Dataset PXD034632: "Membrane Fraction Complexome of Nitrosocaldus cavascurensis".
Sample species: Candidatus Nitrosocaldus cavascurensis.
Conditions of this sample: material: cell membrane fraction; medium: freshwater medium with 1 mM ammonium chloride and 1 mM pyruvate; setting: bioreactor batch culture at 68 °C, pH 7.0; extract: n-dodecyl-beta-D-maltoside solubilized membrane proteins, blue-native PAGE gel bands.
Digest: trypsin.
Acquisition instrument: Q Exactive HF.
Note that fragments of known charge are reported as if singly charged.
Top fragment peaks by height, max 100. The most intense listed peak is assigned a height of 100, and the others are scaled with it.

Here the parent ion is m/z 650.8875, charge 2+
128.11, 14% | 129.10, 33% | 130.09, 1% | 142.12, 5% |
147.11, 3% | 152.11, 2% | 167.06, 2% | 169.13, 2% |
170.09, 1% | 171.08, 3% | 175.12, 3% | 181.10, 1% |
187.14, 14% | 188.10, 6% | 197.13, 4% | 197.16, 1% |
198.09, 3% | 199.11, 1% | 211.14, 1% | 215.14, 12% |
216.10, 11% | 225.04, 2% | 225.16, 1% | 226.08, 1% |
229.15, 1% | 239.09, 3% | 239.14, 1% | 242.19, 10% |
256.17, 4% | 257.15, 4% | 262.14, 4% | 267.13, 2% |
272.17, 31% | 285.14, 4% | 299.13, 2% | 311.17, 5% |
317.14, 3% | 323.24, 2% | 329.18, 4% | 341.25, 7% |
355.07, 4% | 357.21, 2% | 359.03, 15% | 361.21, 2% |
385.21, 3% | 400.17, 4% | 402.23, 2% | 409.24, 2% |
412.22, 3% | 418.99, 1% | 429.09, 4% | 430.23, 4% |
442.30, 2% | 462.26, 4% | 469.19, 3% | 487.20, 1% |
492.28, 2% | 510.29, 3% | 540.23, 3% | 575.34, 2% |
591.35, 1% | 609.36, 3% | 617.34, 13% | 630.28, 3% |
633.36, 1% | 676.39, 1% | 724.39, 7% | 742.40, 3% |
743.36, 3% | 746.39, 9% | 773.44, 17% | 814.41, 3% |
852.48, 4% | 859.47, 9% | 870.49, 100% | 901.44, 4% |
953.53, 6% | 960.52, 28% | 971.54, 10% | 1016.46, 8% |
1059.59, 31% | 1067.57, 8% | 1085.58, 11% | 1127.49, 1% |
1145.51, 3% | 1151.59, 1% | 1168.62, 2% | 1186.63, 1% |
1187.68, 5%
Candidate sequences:
* LKVTIEPTMLR | confident
Modified residues: none | Chemical formula: C58H105N15O16S | Calculated mass: 1299.7584 Da | Precursor mass error: +1.5 ppm | Intensity explained: 21% | Bond coverage: 7 of 10 | Source protein: Putative subtilase family protein (NCAV_0189, A0A2K5AP55) | Residues: 927-937 | Species: Candidatus Nitrosocaldus
Peak assignments: y1 (175.12), y5 (617.34), y6 (746.39), y7 (859.47), y8 (960.52), y9 (1059.59), y10 (1187.68), b2 (242.19), b3 (341.25), b4 (442.30), b2-NH3 (225.16), b3-H2O (323.24)